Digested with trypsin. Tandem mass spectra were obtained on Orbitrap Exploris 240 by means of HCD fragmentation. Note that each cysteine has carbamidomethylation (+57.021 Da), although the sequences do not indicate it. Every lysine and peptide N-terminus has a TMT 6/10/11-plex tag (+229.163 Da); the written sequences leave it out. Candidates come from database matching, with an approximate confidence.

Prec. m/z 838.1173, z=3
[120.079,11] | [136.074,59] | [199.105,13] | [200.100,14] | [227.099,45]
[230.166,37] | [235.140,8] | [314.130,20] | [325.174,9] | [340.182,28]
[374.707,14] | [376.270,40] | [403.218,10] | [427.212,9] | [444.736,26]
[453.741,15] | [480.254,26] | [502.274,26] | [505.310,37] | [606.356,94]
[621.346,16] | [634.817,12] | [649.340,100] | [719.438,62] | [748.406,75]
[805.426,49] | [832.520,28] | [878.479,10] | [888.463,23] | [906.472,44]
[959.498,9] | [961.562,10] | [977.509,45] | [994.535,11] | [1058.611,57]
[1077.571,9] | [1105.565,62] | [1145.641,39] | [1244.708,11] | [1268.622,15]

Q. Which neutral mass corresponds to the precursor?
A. That works out to 2511.330 Da: (m/z − 1.00728) × 3.

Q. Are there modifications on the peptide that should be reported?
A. Negative.

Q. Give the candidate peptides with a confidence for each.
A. ANSFVGTAQYVSPELLTEK
Chance of being right: 0.99
Also possible: none in contention

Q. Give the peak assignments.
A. {"120.079": "imm. F", "136.074": "imm. Y", "199.105": "int PE-CO", "200.100": "int AQ", "227.099": "int PE", "230.166": "cleaved tag", "314.130": "int SPE", "340.182": "int PEL", "376.270": "y1", "427.212": "int SPEL", "502.274": "b3", "505.310": "y2", "606.356": "y3", "621.346": "a4", "649.340": "b4", "719.438": "y4", "748.406": "b5", "805.426": "b6", "832.520": "y5", "878.479": "a7", "888.463": "b7-H2O", "906.472": "b7", "959.498": "b8-H2O", "961.562": "y6", "977.509": "b8", "1058.611": "y7", "1077.571": "a9", "1105.565": "b9", "1145.641": "y8", "1244.708": "y9", "1268.622": "b10"}

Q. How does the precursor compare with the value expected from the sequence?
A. The mass error is -13.0 ppm, as the calculated m/z is 838.1282.

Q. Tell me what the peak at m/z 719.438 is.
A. The peak at m/z 719.438 is the ion y4, which here means the last 4 residues (LTEK), charge 1+.

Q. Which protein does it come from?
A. 3-phosphoinositide-dependent protein kinase 1 (Pdpk1, Q9Z2A0), residues 242 to 260; the same sequence is also encoded elsewhere (other genes: 1).